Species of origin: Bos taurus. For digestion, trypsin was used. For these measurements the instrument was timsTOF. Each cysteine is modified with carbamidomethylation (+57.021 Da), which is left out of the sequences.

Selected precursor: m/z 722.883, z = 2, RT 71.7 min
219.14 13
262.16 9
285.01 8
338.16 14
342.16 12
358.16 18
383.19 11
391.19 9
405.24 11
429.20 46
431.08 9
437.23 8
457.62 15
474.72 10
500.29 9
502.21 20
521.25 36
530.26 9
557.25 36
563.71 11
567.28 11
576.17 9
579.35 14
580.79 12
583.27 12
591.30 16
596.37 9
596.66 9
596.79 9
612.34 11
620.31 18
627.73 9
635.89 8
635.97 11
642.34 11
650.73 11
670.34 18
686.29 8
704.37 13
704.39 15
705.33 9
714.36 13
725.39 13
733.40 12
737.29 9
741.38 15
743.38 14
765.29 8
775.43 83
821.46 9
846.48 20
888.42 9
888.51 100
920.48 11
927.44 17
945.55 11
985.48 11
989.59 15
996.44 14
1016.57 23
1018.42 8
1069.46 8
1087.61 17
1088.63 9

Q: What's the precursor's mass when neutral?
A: 1443.751 Da, found by subtracting 1.00728 from the m/z and multiplying the difference by 2.

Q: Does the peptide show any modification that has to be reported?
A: No, none to report.

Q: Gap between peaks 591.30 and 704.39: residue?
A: With a residue mass of 113.08, leucine or isoleucine (L/I) matches the gap of 113.09.

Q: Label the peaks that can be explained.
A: 391.19 = y3 +ESR; 591.30 = y5 +VT; 704.39 = y6 +I; 775.43 = y7 +A; 888.51 = y8 +I; 1016.57 = y9 +Q; 1087.61 = y10 +A; 358.16 = b3 +DLE; 429.20 = b4 +A; 557.25 = b5 +Q; 670.34 = b6 +I; 741.38 = b7 +A; 500.29 = y9-NH3(2+); 642.34 = a6; 714.36 = prec-NH3(2+)

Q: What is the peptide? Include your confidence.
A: DLEAQIAIVTESR
Est. probability: 0.99
Probable second peptide in the scan: SDIGEVILVGGMTR [z=2] - 502.21 = b5; 521.25 = y5; 733.40 = y7; 846.48 = y8; 945.55 = y9